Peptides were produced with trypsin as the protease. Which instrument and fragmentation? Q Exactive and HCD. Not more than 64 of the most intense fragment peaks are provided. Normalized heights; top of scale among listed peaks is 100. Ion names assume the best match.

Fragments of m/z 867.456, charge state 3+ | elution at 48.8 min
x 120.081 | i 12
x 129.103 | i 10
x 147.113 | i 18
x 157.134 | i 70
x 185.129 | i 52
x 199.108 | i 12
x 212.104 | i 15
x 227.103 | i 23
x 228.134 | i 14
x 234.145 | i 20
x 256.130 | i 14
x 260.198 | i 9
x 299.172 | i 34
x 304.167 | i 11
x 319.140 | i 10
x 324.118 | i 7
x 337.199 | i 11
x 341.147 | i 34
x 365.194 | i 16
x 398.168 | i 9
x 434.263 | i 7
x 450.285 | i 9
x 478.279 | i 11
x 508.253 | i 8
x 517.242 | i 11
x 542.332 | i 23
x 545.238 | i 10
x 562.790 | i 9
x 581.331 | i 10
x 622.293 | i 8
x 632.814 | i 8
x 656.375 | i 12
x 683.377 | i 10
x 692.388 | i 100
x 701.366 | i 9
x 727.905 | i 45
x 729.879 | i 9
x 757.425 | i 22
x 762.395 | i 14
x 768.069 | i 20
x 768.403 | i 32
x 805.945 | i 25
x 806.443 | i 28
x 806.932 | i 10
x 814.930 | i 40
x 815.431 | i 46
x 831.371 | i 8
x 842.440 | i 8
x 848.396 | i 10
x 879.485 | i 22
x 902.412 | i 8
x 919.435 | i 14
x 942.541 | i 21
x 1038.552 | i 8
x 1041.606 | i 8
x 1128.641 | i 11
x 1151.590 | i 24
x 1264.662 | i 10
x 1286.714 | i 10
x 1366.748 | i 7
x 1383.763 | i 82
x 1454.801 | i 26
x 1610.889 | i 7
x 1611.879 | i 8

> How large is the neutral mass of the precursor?
The calculation (m/z − 1.00728) × 3 returns 2599.346 Da.

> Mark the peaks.
147.113 is y1+, 260.198 is y2+, 542.332 is y5+, 656.375 is y6+, 757.425 is y7+, 942.541 is y8+, 1041.606 is y9+, 1128.641 is y10+, 1286.714 is y12+, 1383.763 is y13+, 692.388 is y13++, 1454.801 is y14+, 727.905 is y14++, 1610.889 is y16+, 805.945 is y16++, 879.485 is y17++, 1038.552 is y20++, 1151.590 is y22++, 768.069 is y22+++, 185.129 is b2+, 299.172 is b3+, 129.103 is y1-H2O+, 1366.748 is y13-NH3+, 683.377 is y13-H2O++, 157.134 is a2+, 199.108 is internal PE-CO, 212.104 is internal NP, 227.103 is internal PE, 228.134 is internal IN, 256.130 is internal PGT, 304.167 is internal FGV, 319.140 is internal NGF, 341.147 is internal NPE, 398.168 is internal PENG, 545.238 is internal PENGF, 120.081 is imm F, 768.403 is y22+++ 13C, 806.443 is y16++ 13C, 1611.879 is y16+ 13C

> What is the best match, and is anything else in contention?
1. AINPENGFFGVAPGTSVK(+57.02)TNPNAIK: 90%